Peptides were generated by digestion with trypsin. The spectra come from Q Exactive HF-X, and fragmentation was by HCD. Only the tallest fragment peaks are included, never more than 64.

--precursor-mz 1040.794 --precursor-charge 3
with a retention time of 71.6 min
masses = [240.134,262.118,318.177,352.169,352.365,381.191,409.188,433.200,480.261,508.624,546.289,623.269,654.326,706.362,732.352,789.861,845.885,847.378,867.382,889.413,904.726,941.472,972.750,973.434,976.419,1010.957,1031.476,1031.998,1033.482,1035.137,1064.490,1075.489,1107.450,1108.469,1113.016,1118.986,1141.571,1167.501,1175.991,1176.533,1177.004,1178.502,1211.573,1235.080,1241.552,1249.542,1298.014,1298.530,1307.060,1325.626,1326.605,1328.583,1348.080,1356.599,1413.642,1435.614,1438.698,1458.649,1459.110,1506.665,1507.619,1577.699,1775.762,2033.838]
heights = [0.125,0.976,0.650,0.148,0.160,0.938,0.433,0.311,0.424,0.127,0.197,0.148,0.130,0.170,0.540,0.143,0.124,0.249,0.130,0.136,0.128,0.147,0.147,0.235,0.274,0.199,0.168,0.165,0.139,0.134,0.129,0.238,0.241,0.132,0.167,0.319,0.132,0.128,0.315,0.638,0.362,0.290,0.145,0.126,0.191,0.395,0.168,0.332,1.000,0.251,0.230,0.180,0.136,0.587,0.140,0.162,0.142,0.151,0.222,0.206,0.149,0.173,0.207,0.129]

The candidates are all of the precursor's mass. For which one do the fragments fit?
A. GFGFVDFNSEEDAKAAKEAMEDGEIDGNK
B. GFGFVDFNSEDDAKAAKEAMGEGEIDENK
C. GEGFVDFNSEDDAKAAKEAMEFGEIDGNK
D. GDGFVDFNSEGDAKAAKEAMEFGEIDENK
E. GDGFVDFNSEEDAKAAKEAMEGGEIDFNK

A
Counting the matched b and y ions gives 20 for A, 9 for B, 4 for C, 0 for D and 1 for E.

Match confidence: very high
Peaks accounted for: 318.177 = y3; 433.200 = y4; 546.289 = y5; 732.352 = y7; 847.378 = y8; 976.419 = y9; 1107.450 = y10; 1178.502 = y11; 1435.614 = y13; 1506.665 = y14; 1577.699 = y15; 1010.957 = y19 2+; 1075.489 = y20 2+; 1118.986 = y21 2+; 1249.542 = y23 2+; 1307.060 = y24 2+; 1356.599 = y25 2+; 1458.649 = y27 2+; 262.118 = b3; 409.188 = b4; 1167.501 = y22-NH3 2+; 1298.530 = y24-NH3 2+; 1348.080 = y25-NH3 2+; 867.382 = b8-NH3; 1064.490 = b20-NH3 2+; 381.191 = a4; 1035.137 = parent-NH3 3+